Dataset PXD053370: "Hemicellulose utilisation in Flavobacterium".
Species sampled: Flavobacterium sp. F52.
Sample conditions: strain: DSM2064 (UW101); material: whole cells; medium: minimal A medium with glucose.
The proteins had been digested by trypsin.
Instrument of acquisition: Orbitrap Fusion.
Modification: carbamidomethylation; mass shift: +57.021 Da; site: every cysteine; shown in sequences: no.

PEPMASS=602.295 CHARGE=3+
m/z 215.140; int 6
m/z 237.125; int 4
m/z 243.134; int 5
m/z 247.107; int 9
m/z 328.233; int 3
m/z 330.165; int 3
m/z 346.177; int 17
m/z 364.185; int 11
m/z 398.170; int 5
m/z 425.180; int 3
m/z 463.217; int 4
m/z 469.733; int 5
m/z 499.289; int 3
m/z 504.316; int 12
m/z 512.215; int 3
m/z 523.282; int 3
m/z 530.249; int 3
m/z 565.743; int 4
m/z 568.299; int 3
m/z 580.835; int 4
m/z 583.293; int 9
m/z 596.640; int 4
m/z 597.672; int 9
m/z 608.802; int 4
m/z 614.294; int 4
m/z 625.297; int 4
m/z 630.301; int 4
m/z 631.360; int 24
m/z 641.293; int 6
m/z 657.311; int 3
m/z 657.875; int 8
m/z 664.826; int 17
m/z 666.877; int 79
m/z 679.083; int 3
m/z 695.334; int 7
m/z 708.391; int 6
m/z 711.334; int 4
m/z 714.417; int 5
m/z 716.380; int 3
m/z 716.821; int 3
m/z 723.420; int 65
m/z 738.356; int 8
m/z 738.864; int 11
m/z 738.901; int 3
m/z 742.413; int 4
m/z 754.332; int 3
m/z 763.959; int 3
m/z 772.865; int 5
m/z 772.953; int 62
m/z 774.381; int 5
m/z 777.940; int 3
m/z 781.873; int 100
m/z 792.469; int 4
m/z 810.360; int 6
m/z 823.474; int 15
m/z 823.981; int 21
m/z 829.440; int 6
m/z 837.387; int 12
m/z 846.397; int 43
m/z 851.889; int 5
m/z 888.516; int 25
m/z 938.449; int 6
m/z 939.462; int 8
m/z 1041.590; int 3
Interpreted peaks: 695.334 y6, 810.360 y7 +D, 938.449 y8 +K, 469.733 y8^2+, 583.293 y10^2+ +NI, 664.826 y11^2+ +Y, 738.356 y12^2+ +F, 781.873 y13^2+ +S, 846.397 y14^2+ +E, 243.134 b2 +LE, 330.165 b3 +S, 754.332 b6 +FYN, 530.249 y5-H2O, 772.865 y13-H2O^2+, 837.387 y14-H2O^2+, 215.140 a2, 398.170 internal SFY, 425.180 internal FYN, 512.215 internal SFYN, 738.864 y12^2+ M+1
Proposed peptide: LESFYNIKDFENASK
Est. probability: 0.99
Alternative assignments: none in contention
Modified residues: none | Molecular formula: C82H121N19O27 | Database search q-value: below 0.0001 | Residues whose order the peaks leave open: F10-K15